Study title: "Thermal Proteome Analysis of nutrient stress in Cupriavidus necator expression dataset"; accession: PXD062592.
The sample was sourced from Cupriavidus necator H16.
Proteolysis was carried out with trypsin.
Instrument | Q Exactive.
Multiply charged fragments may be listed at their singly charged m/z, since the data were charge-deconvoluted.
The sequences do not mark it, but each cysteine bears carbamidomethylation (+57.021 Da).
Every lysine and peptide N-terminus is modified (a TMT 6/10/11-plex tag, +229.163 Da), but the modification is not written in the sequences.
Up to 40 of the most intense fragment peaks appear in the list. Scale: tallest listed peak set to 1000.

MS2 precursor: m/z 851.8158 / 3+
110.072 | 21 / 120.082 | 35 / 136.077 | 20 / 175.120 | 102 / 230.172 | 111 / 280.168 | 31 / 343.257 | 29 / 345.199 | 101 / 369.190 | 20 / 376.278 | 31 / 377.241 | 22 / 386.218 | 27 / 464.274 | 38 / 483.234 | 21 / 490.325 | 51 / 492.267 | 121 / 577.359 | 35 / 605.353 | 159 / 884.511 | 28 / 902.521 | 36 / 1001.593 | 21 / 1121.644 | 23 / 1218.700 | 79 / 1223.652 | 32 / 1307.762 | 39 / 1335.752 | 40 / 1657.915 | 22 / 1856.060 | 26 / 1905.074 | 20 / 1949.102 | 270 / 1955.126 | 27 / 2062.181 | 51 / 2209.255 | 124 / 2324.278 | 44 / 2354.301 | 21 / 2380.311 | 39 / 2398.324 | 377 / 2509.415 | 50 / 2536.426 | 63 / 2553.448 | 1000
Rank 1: no peptide assigned
Neutral mass: 2552.426 Da